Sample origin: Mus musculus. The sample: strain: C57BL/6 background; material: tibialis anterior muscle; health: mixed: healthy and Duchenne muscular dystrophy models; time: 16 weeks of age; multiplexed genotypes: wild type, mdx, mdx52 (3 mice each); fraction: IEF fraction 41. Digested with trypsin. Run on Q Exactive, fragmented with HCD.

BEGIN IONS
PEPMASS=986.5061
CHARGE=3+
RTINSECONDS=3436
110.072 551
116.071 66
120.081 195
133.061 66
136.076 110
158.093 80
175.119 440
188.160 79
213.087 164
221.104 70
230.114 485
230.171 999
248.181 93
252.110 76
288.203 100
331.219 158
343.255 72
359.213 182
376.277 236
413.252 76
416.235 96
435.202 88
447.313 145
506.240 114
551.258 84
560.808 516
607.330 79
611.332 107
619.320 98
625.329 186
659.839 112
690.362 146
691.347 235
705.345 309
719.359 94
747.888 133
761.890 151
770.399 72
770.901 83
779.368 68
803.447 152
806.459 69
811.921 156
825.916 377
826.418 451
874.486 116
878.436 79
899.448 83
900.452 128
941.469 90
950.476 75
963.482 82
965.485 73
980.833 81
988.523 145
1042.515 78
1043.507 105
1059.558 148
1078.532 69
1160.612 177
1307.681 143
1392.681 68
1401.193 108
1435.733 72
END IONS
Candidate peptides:
#1 (tmt)-EGMTK(tmt)DEC(cam)LQFTANALALAMER | 99%
Chemical formula: C120[13C]8H211N31[15N]2O40S3
Mass error: +3.5 ppm
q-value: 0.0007
Measured neutral mass: 2956.496 Da
Peak assignments: 120.08 = imm. F, 158.09 = y1-NH3+, 175.12 = y1+, 230.17 = cleaved tag, 331.22 = a1+, 359.21 = b1+, 416.24 = b2+, 435.20 = y3+, 506.24 = y4+, 560.81 = b6++, 619.32 = y5+, 625.33 = b7++, 690.36 = y6+, 705.35 = b8++, 761.89 = b9++, 803.45 = y7+, 825.92 = b10++, 826.42 = b10++ M+1, 874.49 = y8+, 899.45 = b11++, 941.47 = b12-NH3++, 980.83 = prec-NH3+++, 988.52 = y9+, 1042.52 = b14++, 1059.56 = y10+, 1160.61 = y11+, 1307.68 = y12+, 1435.73 = y13+